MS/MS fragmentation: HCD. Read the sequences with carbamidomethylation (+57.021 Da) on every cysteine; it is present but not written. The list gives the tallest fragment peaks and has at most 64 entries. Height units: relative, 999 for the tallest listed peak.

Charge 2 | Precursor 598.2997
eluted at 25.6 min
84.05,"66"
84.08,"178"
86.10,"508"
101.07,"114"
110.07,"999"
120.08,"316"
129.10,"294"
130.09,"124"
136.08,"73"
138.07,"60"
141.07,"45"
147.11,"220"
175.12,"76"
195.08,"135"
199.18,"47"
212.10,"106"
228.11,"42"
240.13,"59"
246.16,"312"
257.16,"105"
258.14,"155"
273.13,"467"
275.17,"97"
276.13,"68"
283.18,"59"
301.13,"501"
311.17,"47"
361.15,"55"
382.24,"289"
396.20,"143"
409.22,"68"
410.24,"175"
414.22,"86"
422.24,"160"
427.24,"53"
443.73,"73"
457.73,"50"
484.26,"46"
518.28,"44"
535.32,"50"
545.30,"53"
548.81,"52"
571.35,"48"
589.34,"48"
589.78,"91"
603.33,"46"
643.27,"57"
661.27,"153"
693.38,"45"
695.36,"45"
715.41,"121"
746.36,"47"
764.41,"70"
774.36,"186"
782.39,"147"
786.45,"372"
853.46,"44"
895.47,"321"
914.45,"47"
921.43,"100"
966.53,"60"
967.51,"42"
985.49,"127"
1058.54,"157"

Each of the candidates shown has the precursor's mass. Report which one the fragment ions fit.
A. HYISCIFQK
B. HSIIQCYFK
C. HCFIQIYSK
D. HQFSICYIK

Choice A, HYISCIFQK. b and y ions matched: 13 for A, 2 for B, 2 for C and 2 for D.

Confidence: very strong
Matched peaks: 84.05 [immonium Q-NH3], 84.08 [immonium K-NH3], 86.10 [immonium L/I], 101.07 [immonium Q], 110.07 [immonium H], 120.08 [immonium F], 129.10 [y1-H2O], 130.09 [y1-NH3], 136.08 [immonium Y], 147.11 [y1], 257.16 [y2-H2O], 258.14 [y2-NH3], 273.13 [a2], 275.17 [y2], 276.13 [int. FQ], 301.13 [b2], 361.15 [int. ISC], 396.20 [b3-H2O], 414.22 [b3], 422.24 [y3], 535.32 [y4], 589.78 [precursor-NH3 2+], 643.27 [b5-H2O], 661.27 [b5], 695.36 [y5], 746.36 [a6], 774.36 [b6], 782.39 [y6], 895.47 [y7], 921.43 [b7], 1058.54 [y8]